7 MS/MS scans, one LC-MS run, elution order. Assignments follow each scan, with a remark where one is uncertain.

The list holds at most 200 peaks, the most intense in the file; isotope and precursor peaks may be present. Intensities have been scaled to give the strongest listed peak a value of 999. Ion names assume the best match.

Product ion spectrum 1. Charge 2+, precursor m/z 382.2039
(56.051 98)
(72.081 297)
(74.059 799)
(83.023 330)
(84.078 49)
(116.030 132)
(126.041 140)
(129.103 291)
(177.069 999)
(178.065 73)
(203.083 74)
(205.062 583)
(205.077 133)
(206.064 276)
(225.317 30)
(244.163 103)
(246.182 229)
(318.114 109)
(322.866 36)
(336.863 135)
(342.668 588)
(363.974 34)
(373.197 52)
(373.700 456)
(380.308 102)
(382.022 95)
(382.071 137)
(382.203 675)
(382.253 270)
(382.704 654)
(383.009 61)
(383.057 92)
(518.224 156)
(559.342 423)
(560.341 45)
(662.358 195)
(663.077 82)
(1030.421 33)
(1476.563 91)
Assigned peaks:
y2+ +VK	246.182
y5+ +DVV	559.342
y6+ +C	662.358
b2+ +TC	205.062
b5+ +DVV	518.224
y1-H2O+	129.103
a1+	74.059
a2+	177.069
p-H2O++	373.197
p++	382.203
imm V	72.081
p++ M+1	382.704
y5+ M+1	560.341
Sequences that fit:
1. TCDVVVK	0.85
2. something unlisted	0.15

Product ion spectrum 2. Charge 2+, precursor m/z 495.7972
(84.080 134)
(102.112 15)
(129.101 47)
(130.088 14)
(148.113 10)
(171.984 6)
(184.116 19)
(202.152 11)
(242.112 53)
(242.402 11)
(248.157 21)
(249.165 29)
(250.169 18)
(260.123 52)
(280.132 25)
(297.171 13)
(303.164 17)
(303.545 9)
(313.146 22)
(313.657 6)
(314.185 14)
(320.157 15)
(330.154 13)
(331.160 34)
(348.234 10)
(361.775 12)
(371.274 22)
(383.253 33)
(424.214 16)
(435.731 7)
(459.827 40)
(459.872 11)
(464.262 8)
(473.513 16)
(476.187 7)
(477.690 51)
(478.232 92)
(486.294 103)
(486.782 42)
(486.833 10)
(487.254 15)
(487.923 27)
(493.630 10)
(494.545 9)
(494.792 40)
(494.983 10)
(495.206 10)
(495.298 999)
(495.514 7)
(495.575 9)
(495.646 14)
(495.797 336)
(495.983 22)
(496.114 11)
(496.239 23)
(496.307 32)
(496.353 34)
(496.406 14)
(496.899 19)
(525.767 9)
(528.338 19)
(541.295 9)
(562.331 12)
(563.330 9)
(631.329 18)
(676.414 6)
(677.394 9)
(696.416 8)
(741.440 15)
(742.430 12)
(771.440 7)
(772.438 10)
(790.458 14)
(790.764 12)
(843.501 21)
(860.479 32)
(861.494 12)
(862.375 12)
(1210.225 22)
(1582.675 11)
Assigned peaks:
y2+ +TK	248.157
y5+ +QVS	562.331
y8+ +QGL	860.479
b3+ +KQG	314.185
y1-H2O+	129.101
y1-NH3+	130.088
p++	494.792
imm K-NH3	84.080
p++ M+1	495.298
y5+ M+1	563.330
Sequences that fit:
1. KQGLQVSTK selected as M+2	0.40
2. something unlisted	0.60

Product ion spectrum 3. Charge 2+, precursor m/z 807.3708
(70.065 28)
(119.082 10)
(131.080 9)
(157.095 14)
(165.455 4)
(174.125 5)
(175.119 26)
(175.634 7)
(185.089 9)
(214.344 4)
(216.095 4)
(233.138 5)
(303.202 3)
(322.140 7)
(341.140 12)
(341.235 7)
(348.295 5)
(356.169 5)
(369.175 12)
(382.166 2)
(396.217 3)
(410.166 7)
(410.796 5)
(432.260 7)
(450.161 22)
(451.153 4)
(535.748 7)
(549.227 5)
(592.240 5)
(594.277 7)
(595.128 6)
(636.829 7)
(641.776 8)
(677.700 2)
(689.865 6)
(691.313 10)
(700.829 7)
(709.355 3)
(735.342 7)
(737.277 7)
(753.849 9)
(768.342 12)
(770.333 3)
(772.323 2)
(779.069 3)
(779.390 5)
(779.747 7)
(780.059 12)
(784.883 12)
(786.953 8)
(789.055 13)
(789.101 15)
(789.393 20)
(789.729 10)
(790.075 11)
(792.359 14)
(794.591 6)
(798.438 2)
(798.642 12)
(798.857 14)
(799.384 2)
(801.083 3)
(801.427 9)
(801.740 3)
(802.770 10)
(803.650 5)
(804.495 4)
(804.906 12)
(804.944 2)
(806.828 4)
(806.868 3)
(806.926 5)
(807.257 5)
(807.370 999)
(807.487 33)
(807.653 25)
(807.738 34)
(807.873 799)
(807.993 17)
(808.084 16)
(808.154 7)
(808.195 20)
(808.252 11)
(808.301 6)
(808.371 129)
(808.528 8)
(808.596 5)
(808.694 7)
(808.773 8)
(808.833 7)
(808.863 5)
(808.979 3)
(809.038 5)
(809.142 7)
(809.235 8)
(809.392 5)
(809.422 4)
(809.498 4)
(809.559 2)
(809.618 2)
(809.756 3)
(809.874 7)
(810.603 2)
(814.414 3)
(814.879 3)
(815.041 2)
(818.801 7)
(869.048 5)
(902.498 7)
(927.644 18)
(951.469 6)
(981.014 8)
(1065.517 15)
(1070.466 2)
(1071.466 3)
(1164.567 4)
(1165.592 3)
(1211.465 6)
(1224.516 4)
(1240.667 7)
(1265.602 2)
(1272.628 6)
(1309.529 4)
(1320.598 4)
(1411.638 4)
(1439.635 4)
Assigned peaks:
y1+ +R	175.119
y4+ +GSL	432.260
y6+ +NY	709.355
y9+ +PMQ	1065.517
y10+ +V	1164.567
y13++ +APD[+21.9819]	735.342
b3+ +GSA	216.095
b5+ +PD[+21.9819]	450.161
b6+ +V	549.227
b14+	1439.635
y12-NH3++	691.313
y14-NH3++	770.333
b13-NH3+	1309.529
a14+	1411.638
p-NH3++	798.857
p++	807.370
imm P	70.065
Sequences that fit:
1. GSAPDVPMQNYGSLR and a sodium ion in place of a proton (+21.982 Da), position not fixed by the fragments	0.90

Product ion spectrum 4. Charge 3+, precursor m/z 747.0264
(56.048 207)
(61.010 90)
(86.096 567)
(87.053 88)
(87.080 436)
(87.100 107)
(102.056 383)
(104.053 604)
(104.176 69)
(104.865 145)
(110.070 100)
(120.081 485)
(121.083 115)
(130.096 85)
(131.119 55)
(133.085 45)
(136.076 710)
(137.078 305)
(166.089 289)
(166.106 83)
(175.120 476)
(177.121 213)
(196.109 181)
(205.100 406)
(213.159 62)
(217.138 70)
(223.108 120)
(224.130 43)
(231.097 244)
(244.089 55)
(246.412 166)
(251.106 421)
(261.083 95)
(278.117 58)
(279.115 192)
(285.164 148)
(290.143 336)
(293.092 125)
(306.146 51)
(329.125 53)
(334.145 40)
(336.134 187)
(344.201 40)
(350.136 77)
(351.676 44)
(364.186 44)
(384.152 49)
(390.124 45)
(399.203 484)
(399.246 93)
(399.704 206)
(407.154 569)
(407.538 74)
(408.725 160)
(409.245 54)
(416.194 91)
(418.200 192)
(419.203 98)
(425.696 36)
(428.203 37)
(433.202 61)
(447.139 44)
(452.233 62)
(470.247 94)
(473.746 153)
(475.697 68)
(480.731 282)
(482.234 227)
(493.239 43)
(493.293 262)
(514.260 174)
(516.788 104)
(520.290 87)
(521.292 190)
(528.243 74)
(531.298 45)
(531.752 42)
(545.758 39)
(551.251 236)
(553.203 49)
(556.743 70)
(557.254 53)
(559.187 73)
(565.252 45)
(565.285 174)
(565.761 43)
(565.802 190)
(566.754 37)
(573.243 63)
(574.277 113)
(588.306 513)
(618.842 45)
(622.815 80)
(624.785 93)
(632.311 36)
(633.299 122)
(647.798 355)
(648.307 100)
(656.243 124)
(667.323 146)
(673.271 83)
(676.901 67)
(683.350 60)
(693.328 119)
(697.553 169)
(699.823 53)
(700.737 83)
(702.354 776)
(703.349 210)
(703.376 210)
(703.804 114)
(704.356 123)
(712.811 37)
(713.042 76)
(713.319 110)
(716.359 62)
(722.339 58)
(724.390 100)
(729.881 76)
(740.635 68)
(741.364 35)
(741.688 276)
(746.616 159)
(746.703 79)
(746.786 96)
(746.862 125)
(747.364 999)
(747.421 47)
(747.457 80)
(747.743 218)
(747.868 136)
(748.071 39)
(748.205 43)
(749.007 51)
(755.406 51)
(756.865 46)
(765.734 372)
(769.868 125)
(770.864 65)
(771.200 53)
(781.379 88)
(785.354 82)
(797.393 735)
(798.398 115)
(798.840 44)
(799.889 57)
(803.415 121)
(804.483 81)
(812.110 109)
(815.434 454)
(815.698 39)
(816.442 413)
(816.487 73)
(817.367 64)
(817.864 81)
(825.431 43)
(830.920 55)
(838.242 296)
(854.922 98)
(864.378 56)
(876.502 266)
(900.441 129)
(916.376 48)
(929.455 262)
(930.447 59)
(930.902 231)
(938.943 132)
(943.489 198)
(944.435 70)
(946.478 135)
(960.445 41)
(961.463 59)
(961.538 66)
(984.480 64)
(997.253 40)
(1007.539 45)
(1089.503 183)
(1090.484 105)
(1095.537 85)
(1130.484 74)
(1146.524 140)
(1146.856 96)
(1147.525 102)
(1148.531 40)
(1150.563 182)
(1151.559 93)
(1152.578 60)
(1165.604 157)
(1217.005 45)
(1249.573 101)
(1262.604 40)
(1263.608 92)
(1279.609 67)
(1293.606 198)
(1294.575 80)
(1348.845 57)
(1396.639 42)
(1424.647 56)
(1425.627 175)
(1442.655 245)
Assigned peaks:
y1+ +R	175.120
y2+ +D	290.143
y3+ +Q	418.200
y4+ +L	531.298
y5+ +G	588.306
y6+ +N	702.354
y6++	351.676
y7+ +L	815.434
y8+ +M	946.478
y8++	473.746
y10+ +GF	1150.563
y11+ +E	1279.609
y12+ +Y	1442.655
b4+	520.290
b5+ +Y	683.350
b6+ +N	797.393
b6++	399.203
b7+ +Y	960.445
b7++	480.731
b8+ +E	1089.503
b9+ +G	1146.524
b10+ +F	1293.606
b11+ +M	1424.647
b11++	712.811
y4-NH3+	514.260
y8-NH3+	929.455
y11-NH3+	1262.604
y12-NH3+	1425.627
y12-NH3++	713.319
y13-H2O++	769.868
b9-NH3++	565.252
b11-H2O++	703.804
b13-H2O++	817.367
b13-NH3++	817.864
a11+	1396.639
p-NH3+++	741.364
FM internal	279.115
YEG internal	350.136
SYL internal	364.186
NYE internal	407.154
MLNG internal	416.194
imm L/I	86.096
imm E	102.056
imm M	104.053
imm F	120.081
imm Y	136.076
imm L/I M+1	87.100
imm F M+1	121.083
b6++ M+1	399.704
y3+ M+1	419.203
b6+ M+1	798.398
y7+ M+1	816.442
b9+ M+1	1147.525
b9+ M+2	1148.531
y10+ M+1	1151.559
Sequences that fit:
1. RSYLYNYEGFMLNGLQDR	0.75
2. something unlisted	0.25

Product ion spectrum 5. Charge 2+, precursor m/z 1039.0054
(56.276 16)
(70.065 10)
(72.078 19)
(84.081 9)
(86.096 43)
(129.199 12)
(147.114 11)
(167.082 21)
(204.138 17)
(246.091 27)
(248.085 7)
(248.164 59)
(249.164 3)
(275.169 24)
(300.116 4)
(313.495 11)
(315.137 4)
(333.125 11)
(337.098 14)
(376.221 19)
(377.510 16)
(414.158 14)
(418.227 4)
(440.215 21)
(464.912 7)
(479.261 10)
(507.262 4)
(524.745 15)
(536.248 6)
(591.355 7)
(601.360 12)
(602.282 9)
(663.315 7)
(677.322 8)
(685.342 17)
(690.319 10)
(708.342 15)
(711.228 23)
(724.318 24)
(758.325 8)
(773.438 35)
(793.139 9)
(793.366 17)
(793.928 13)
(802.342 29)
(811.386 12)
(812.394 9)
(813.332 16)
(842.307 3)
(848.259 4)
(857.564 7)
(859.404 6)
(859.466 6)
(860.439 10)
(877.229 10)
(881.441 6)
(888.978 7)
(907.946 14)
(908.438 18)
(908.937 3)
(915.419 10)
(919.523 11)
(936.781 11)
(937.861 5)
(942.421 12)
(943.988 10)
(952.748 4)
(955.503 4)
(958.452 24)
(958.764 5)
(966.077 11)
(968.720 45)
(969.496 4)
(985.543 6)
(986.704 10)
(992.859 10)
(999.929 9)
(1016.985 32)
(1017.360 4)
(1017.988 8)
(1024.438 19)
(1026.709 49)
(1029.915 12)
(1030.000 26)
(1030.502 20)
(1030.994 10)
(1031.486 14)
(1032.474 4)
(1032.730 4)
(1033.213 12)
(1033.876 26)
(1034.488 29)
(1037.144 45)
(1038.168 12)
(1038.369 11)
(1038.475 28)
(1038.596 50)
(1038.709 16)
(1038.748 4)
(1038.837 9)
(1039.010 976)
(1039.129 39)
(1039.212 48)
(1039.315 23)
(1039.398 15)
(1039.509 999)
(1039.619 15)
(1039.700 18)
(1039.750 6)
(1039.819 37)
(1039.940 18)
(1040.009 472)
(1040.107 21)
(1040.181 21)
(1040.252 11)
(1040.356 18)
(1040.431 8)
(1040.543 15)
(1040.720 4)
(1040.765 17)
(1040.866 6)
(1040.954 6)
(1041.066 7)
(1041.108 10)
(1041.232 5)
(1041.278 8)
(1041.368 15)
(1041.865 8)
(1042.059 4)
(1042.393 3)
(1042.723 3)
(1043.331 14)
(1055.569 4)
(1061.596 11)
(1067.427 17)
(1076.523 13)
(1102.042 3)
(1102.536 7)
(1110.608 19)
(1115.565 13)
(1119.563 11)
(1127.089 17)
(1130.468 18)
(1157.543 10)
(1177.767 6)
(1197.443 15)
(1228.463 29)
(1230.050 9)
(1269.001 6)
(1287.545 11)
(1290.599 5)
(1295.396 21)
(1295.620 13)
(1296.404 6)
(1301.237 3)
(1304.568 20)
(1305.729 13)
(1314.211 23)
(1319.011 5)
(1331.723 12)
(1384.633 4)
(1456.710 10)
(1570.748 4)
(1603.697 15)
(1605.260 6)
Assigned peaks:
y1+ +K	147.114
y2+ +T	248.164
y7+	811.386
y8+ +F	958.452
y12++	685.342
y13+ +S	1456.710
y14+ +N	1570.748
y16++ +LM	907.946
b3+ +VYL	376.221
b4+ +M	507.262
b6+ +NS	708.342
b10+	1119.563
b14+	1603.697
b6-H2O+	690.319
b10-NH3+	1102.536
p-H2O++	1030.000
p++	1039.010
MNS internal	333.125
imm P	70.065
imm V	72.078
imm K-NH3	84.081
imm L/I	86.096
y7+ M+1	812.394
p-H2O++ M+1	1030.502
p-H2O++ M+2	1030.994
Sequences that fit:
1. VYLMNSPNTVFPSDIITK + a potassium ion in place of a proton (+37.956 Da) (site open)	0.90

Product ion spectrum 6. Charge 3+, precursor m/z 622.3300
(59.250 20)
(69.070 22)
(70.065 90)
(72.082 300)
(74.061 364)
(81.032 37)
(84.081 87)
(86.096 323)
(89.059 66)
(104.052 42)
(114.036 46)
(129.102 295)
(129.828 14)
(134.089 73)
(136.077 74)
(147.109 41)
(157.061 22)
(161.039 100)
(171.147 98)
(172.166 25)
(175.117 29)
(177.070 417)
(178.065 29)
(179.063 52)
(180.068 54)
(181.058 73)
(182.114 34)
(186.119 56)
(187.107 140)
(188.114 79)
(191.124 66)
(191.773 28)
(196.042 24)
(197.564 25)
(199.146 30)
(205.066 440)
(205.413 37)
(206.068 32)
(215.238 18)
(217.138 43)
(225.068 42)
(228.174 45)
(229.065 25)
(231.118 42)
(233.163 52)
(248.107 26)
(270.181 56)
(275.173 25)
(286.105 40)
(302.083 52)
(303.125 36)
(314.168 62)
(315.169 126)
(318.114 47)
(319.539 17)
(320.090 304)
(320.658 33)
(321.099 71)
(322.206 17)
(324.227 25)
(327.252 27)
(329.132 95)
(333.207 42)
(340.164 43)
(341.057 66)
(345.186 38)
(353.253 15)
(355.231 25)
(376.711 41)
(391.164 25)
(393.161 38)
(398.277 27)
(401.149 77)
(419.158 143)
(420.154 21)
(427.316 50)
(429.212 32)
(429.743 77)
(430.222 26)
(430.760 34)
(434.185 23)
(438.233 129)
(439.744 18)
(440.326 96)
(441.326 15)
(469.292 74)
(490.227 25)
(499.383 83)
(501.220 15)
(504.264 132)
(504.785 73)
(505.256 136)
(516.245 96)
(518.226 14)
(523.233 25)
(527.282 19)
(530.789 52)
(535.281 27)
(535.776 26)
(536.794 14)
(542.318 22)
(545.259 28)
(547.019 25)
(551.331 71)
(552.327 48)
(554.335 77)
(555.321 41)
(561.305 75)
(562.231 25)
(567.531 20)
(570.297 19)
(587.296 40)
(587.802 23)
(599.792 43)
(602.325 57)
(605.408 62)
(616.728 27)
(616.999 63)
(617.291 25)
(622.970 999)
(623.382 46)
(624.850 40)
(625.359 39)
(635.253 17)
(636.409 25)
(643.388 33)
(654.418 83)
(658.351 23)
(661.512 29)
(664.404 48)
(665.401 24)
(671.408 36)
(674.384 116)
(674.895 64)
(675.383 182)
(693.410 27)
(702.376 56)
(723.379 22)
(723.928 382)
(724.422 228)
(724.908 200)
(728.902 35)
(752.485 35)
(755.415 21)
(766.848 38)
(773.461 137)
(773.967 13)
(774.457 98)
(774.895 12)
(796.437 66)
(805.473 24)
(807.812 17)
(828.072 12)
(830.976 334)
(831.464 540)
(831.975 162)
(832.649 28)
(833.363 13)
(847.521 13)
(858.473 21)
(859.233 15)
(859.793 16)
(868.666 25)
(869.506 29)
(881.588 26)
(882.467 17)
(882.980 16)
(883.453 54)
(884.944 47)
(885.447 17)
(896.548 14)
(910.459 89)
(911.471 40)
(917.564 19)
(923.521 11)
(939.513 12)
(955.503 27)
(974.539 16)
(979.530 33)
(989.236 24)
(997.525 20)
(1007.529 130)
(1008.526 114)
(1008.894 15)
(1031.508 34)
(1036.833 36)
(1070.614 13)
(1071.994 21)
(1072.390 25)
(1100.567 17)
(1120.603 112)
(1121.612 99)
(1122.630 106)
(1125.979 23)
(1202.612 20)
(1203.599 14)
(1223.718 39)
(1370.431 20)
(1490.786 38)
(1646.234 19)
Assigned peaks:
y1++ +K	74.061
y2+ +Q	275.173
y3+ +Y	438.233
y5+ +IL	664.404
y7+ +DM	910.459
y8+ +P	1007.529
y8++	504.264
y9+ +L	1120.603
y10++ +K	624.850
y11++ +V	674.384
y12++ +V	723.928
y13++ +V	773.461
y14++ +D	830.976
y15++ +C	882.467
b2+ +TC	205.066
b3+ +D	320.090
b4+ +V	419.158
b5+ +V	518.226
b6+ +V	617.291
b8+ +KL	858.473
b8++	429.743
y1-H2O+	129.102
b3-H2O+	302.083
b4-H2O+	401.149
a2+	177.070
a4+	391.164
VV internal	199.146
DVV internal	314.168
CDV internal	318.114
VVKL internal	440.326
PDMIL internal	570.297
imm P	70.065
imm V	72.082
imm K-NH3	84.081
imm L/I	86.096
imm M	104.052
imm Y	136.077
b2+ M+1	206.068
VVKL internal M+1	441.326
y13++ M+1	773.967
y8+ M+1	1008.526
y9+ M+1	1121.612
Sequences that fit:
1. TCDVVVKLPDMILYQK	0.90

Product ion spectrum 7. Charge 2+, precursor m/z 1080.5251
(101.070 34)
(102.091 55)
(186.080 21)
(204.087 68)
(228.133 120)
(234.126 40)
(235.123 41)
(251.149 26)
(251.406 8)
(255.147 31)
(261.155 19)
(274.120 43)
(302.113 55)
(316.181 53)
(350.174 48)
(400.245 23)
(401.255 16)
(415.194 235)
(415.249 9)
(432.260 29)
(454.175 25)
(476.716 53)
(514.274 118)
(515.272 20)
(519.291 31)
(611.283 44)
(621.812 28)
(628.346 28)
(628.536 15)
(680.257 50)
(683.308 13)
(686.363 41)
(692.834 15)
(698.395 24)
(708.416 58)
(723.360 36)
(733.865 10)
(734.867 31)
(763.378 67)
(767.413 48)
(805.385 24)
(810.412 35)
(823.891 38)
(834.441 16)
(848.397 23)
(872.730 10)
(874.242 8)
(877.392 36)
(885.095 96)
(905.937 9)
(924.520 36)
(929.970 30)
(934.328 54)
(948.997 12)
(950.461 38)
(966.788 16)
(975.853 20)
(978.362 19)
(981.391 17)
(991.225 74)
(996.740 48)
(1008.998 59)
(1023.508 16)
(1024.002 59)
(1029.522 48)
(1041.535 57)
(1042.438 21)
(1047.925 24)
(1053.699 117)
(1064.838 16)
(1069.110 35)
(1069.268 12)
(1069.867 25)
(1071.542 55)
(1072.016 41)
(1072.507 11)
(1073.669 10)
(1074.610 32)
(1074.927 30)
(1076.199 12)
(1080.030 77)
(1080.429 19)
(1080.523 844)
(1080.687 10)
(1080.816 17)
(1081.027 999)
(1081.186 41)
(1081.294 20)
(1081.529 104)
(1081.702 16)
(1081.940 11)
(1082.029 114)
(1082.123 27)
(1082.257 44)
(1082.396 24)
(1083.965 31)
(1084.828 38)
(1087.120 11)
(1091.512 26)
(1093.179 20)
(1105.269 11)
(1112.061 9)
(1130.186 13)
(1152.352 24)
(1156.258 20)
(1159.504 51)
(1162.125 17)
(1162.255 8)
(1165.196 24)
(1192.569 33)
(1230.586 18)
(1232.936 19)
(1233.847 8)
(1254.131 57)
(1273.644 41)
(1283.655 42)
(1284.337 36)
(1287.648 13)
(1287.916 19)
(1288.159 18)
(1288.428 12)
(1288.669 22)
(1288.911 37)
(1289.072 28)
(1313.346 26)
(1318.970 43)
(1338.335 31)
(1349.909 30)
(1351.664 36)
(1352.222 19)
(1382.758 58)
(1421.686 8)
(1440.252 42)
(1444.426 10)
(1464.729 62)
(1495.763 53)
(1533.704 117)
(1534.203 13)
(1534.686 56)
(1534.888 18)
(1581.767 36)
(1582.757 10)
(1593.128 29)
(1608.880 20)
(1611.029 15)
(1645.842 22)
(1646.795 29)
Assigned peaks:
y2+ +NK	261.155
y6+	723.360
y12+	1283.655
y14+ +PD[+37.9559]	1533.704
y15+ +I	1646.795
y15++	823.891
y17++ +LV	929.970
b2+ +DW	302.113
b3+ +L	415.194
b4+ +V	514.274
b7+ +IPD[+37.9559]	877.392
a2+	274.120
p-NH3++	1072.016
p++	1080.523
p++ M+1	1081.027
p++ M+2	1081.529
p++ M+3	1082.029
Sequences that fit:
1. DWLVIPDAAAAYIYEAVNK, carrying a potassium ion in place of a proton (+37.956 Da) at an undetermined site	0.40
2. something unlisted	0.60

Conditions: Digestion enzyme: trypsin. Note that fragmentation was by CID.